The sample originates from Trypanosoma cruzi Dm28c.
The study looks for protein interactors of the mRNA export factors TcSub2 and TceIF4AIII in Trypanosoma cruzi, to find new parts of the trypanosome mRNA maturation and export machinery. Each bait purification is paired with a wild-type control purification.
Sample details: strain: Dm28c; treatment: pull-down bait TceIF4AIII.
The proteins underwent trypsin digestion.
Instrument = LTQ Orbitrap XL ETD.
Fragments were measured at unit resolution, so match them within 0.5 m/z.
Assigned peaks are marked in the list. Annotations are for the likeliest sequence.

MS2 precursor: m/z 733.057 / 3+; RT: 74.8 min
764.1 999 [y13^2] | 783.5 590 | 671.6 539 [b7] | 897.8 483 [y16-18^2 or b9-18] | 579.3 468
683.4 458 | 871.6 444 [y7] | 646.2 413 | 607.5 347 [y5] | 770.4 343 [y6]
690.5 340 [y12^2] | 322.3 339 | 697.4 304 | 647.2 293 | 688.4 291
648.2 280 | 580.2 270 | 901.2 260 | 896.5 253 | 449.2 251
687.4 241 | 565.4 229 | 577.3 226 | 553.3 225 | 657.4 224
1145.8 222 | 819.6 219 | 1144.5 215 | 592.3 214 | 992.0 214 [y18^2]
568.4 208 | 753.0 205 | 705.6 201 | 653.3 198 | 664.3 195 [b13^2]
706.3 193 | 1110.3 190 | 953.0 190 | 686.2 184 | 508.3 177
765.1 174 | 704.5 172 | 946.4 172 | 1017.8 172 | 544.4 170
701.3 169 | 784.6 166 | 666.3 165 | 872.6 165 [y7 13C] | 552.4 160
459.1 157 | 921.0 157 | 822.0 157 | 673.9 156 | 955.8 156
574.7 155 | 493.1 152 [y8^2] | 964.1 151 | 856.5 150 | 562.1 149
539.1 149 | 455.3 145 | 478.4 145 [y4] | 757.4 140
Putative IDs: {"SQGITALFPVQALTYEAIM(ox)K": "90%"}
PTMs: oxidation on M19 | Bond coverage: 8 of 19 | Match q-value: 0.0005 | Species: Trypanosoma cruzi | Order taken from the database: S1-Q2, G3-L7, P9-A12, A17-K20